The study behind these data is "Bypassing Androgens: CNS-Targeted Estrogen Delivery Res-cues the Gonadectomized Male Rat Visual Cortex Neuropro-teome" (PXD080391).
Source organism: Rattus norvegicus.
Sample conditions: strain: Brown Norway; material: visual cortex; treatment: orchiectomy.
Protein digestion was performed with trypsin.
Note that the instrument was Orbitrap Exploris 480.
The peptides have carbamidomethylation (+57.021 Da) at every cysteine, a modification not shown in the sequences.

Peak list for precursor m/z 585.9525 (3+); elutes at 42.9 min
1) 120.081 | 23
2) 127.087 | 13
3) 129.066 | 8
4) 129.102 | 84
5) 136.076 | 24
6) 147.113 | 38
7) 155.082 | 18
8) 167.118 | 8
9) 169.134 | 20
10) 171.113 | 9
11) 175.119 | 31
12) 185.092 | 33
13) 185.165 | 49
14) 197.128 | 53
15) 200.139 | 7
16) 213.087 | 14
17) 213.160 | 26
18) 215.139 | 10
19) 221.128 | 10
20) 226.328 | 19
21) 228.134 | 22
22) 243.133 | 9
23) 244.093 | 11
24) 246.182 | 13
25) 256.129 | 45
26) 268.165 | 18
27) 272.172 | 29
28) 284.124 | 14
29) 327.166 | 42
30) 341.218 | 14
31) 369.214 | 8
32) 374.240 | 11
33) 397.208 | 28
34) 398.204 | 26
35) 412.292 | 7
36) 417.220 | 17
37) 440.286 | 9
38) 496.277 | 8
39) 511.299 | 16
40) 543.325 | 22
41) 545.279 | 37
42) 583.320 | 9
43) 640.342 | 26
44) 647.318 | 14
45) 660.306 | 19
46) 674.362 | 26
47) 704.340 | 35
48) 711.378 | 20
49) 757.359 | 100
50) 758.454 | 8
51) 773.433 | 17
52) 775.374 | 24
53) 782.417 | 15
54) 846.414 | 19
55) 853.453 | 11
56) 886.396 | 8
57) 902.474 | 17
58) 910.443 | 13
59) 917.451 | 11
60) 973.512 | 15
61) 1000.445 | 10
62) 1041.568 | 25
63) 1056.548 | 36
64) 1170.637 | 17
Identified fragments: 175.119 (y1 +R) | 417.220 (y4 +GGQ) | 545.279 (y5 +Q) | 660.306 (y6 +D) | 757.359 (y7 +P) | 886.396 (y8 +E) | 1000.445 (y9 +N) | 213.160 (b2 +LV) | 341.218 (b4 +AG) | 440.286 (b5 +V) | 185.165 (a2) | 412.292 (a5) | 228.134 (VAG internal)
Peptide: LVAGVMGQNEPDQGGQR [0.99]
Chemical formula: C71H118N24O26S
Error: -0.7 ppm
Intensity explained: 25%
Cleavages seen: 10 of 16
Protein match: 3-hydroxyacyl-CoA dehydrogenase type-2 (Hsd17b10, O70351)
Taxon: Rattus norvegicus
Neutral mass: 1754.836 Da
Order not shown by the fragments: L1-V2, A3-G4, M6-Q8, G14-Q16